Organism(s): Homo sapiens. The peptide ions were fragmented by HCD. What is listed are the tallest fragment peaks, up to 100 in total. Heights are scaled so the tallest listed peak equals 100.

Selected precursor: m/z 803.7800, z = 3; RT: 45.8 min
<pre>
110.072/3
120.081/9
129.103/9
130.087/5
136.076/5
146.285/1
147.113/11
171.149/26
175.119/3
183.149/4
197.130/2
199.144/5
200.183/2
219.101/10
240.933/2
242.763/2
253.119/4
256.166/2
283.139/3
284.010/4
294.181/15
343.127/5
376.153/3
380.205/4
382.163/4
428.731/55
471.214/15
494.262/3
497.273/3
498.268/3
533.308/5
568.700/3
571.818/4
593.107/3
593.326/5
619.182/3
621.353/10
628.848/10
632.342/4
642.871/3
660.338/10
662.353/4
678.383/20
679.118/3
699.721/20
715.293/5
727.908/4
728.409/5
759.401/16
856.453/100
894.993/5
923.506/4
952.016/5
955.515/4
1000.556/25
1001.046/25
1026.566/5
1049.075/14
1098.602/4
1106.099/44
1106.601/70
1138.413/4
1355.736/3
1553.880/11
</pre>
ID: VVGGPPGGPPVRELAAVPPELTGSR
Probability: 99%
Formula: C107H177N31O32 | Explained intensity: 63% | Precursor neutral mass: 2408.318 Da | Order not fixed by the main ion series: P9-A15, L21-S24
Assigned peaks: y1 (175.119) | y5 (533.308) | y6 (662.353) | y7 (759.401) | y7(2+) (380.205) | y8 (856.453) | y8(2+) (428.731) | y9 (955.515) | y10 (1026.566) | y17(2+) (894.993) | y18(2+) (923.506) | y19(2+) (952.016) | y20(2+) (1000.556) | y21(2+) (1049.075) | y23(2+) (1106.099) | b2 (199.144) | b3 (256.166) | b16(2+) (727.908) | b17 (1553.880) | a2 (171.149) | int. PV (197.130) | int. PPV (294.181) | b16(2+) isotope (728.409) | y23(2+) isotope (1106.601)